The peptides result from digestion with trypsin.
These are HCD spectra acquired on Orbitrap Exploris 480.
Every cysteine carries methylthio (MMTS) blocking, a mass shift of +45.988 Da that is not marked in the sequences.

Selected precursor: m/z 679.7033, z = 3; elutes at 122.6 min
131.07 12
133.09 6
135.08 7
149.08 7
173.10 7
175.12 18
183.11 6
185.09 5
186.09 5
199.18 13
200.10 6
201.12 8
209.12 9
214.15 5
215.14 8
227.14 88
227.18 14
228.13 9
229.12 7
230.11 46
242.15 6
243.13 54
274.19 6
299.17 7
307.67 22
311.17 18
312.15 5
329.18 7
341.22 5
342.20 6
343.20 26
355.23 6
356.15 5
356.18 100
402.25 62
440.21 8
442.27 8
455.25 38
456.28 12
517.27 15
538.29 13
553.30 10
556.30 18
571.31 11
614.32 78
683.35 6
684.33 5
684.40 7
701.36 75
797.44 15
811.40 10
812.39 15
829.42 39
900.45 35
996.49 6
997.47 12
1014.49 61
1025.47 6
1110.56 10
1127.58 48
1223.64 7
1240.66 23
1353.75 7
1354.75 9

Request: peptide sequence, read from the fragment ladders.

The neutral mass of the precursor (m/z 679.7033, 3+) is 2036.088 Da.

We read the y series from the C-terminus, starting from water plus a proton (19.018):
y1 175.12: +156.10 = R
y2 274.19: +99.07 = V
y(n) 402.25: +128.06 = a gap consistent with Q, or A + G
y(n) 517.27: +115.02 = D
y(n) 614.32: +97.05 = P
y(n) 701.36: +87.04 = S
y(n) 829.42: +128.06 = Q
y(n) 900.45: +71.03 = A
y(n) 1014.49: +114.04 = N
y(n) 1127.58: +113.09 = L/I
y(n) 1240.66: +113.08 = L/I
y(n) 1353.75: +113.09 = L/I
MH+ exceeds the last y ion by 683.35, corresponding to a gap of unknown composition

b series from the N-terminal end, starting value H+ (1.007):
b(n) 227.14: +226.13 = a gap of unknown composition
b(n) 356.18: +129.04 = E
b(n) 455.25: +99.07 = V
b(n) 556.30: +101.05 = T
b(n) 797.44: +241.14 = a gap consistent with L/I + Q

Between the cleavages of b 556.30 and y 1353.75, by the precursor mass: 128.05 = Q

That gives <gap 226.13>EVTQLLLNAQSPD<gap 128.06>VR; these steps do not settle the rest. L is written for L/I.

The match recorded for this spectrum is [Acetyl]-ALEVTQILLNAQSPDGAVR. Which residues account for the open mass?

The gap of 226.13 is [Acetyl]-AL, calculated 226.132.
The gap of 128.06 is GA, calculated 128.059.
Total: 2036.090 Da calculated, 2036.088 Da from the precursor.

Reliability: 0.99
Explained peaks: 175.12 y(1) | 274.19 y(2) | 402.25 y(4) | 517.27 y(5) | 614.32 y(6) | 307.67 y(6)^2 | 701.36 y(7) | 829.42 y(8) | 900.45 y(9) | 1014.49 y(10) | 1127.58 y(11) | 1240.66 y(12) | 1353.75 y(13) | 227.14 b(2) | 356.18 b(3) | 455.25 b(4) | 556.30 b(5) | 797.44 b(7) | 683.35 y(7)-H2O | 684.33 y(7)-NH3 | 811.40 y(8)-H2O | 812.39 y(8)-NH3 | 996.49 y(10)-H2O | 997.47 y(10)-NH3 | 1110.56 y(11)-NH3 | 1223.64 y(12)-NH3 | 538.29 b(5)-H2O | 183.11 internal VT-H2O | 185.09 internal SP | 186.09 internal NA | 199.18 internal IL-CO | 200.10 internal AQ | 201.12 internal VT | 214.15 internal QI-CO | 215.14 internal LE-CO | 227.18 internal IL | 228.13 internal LN | 229.12 internal EV | 230.11 internal TQ | 242.15 internal QI | 243.13 internal LE | 299.17 internal LNA | 311.17 internal VTQ-H2O | 329.18 internal VTQ | 341.22 internal LLN | 342.20 internal LEV | 343.20 internal TQI | 355.23 internal QIL | 440.21 internal PDGAV | 442.27 internal VTQI | 456.28 internal TQIL | 1354.75 y(13)+i